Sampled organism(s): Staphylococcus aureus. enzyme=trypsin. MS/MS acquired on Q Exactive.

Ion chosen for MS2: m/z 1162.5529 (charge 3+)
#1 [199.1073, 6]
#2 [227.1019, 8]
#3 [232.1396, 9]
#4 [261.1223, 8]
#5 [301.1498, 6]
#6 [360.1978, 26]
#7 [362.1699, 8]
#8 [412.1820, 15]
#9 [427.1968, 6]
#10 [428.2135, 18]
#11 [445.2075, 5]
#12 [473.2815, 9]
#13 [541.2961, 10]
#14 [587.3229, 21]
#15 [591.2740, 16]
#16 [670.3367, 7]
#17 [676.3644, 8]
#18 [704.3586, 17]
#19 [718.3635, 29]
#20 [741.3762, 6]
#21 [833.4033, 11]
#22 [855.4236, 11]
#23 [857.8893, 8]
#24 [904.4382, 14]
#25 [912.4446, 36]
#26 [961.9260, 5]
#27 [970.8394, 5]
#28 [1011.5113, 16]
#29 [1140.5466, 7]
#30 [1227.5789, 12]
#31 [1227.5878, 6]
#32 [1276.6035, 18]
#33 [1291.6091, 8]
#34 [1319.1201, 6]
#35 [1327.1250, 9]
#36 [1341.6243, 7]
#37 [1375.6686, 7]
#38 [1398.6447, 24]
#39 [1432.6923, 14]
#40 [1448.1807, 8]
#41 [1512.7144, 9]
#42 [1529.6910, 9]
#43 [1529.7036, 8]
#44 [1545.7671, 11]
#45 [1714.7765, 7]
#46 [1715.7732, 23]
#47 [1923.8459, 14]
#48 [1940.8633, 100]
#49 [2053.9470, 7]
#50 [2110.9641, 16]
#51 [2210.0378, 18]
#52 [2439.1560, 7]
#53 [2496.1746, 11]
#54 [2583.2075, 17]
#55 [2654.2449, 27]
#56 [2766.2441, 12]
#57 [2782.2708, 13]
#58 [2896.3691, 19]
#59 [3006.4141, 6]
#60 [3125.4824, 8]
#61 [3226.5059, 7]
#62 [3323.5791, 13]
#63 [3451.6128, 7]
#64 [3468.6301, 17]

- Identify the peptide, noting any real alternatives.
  {"YPTTQIEASGLDVGLPEGQMGNSEVGHMNIGAGR": "98%"}

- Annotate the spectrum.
  232.1396 [y2], 360.1978 [y4], 473.2815 [y5], 587.3229 [y6], 718.3635 [y7], 855.4236 [y8], 428.2135 [y8^2], 912.4446 [y9], 1011.5113 [y10], 1140.5466 [y11], 1227.5878 [y12], 1341.6243 [y13], 1398.6447 [y14], 1529.6910 [y15], 1714.7765 [y17], 857.8893 [y17^2], 1940.8633 [y19], 2053.9470 [y20], 2110.9641 [y21], 2210.0378 [y22], 1291.6091 [y26^2], 1327.1250 [y27^2], 2782.2708 [y28], 1448.1807 [y29^2], 261.1223 [b2], 362.1699 [b3], 591.2740 [b5], 704.3586 [b6], 833.4033 [b7], 904.4382 [b8], 1276.6035 [b12], 1375.6686 [b13], 1432.6923 [b14], 1545.7671 [b15], 1923.8459 [y19-17], 961.9260 [y19-18^2], 3006.4141 [y30-17], 445.2075 [b4-18], 676.3644 [a6], 199.1073 [int PT], 227.1019 [int PE], 412.1820 [int PEGQ], 541.2961 [int PTTQI], 670.3367 [int PTTQIE]

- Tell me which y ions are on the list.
  y2, y4, y5, y6, y7, y8, y9, y10, y11, y12, y13, y14, y15, y17, y19, y20, y21, y22, y26, y27, y28 and y29.